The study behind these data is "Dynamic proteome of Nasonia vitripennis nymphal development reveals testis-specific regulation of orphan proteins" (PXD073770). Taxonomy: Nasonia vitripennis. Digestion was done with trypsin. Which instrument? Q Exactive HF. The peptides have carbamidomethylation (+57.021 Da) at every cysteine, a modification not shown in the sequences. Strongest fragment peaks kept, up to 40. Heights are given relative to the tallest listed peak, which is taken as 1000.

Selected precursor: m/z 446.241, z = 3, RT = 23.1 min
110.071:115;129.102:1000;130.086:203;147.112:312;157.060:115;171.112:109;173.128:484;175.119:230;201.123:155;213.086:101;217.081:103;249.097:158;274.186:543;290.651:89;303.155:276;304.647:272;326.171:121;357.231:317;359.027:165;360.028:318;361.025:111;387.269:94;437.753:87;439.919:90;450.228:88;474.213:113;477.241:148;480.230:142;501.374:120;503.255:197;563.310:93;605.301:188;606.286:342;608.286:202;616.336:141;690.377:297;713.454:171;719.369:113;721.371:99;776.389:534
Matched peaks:
* 175.119 = y1 +R
* 274.186 = y2 +V
* 503.255 = y4 +ND
* 616.336 = y5 +L
* 480.230 = b4
* 608.286 = b5 +Q
* 304.647 = b5++
* 721.371 = b6 +L
* 110.071 = imm H
Proposed sequence: ARHDQLLNDVR (prob. 0.99)
Modified residues: none; Elemental formula: C55H93N21O18; Calculated monoisotopic mass: 1335.7007 Da; Share of listed intensity explained: 23%; Cleavages seen: 6 of 10; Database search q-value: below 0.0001; Organism: Nasonia vitripennis; Observed mass: 1335.701 Da